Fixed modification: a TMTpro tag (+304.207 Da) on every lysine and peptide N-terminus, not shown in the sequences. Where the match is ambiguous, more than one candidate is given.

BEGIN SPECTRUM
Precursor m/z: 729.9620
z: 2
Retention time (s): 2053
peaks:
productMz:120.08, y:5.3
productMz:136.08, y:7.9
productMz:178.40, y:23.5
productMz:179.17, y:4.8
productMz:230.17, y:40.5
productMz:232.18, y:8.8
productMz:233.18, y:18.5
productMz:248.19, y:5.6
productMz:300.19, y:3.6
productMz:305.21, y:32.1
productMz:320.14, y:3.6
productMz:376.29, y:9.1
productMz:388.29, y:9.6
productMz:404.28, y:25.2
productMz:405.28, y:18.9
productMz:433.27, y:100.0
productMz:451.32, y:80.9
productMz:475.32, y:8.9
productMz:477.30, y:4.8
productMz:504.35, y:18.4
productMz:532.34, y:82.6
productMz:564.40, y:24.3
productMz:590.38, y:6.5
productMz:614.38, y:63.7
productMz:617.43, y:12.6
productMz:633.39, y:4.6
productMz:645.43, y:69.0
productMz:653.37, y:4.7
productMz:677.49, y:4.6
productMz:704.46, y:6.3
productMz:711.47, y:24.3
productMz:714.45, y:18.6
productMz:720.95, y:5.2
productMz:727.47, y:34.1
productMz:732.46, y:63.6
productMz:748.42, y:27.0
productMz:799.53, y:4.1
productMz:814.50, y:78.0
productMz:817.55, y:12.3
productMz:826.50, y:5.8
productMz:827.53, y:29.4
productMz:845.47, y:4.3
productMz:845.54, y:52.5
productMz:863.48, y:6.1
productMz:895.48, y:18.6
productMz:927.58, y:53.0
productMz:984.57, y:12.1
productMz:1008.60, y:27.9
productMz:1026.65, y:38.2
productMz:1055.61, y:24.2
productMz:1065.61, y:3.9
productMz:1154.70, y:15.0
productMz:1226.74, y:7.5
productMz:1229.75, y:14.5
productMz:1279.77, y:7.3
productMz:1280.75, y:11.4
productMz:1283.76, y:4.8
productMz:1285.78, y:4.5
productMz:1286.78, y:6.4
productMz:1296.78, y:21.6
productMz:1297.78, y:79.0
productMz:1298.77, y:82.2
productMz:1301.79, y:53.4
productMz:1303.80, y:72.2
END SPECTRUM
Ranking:
  QVLSLYK - confident, 99%
Modifications: only the fixed ones | Monoisotopic mass: 1457.9103 Da | Precursor error: -0.6 ppm | Explained intensity: 56% | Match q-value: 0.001 | Protein match: Protein ISD11 (ISD11, Q6Q560) | Protein positions: 11-17 | Protein's organism: Saccharomyces cerevisiae | Stretches of unproven order: none
Annotation:
m/z 433.27: b1
m/z 532.34: b2
m/z 451.32: y1
m/z 814.50: y4
m/z 645.43: b3
m/z 614.38: y2
m/z 732.46: b4
m/z 927.58: y5
m/z 845.54: b5
m/z 1026.65: y6
m/z 727.47: y3
m/z 305.21: intact tag
m/z 827.53: b5-H2O
m/z 1008.60: b6
m/z 405.28: a1
m/z 714.45: b4-H2O
m/z 504.35: a2
m/z 617.43: a3
m/z 817.55: a5
m/z 136.08: imm(Y)
m/z 704.46: a4
m/z 720.95: precursor-H2O(2+)
m/z 300.19: int VLS

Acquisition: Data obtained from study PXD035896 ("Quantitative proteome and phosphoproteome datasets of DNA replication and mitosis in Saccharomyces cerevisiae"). The biological material was derived from Saccharomyces cerevisiae. The proteins had been digested by trypsin. Acquired with HCD fragmentation.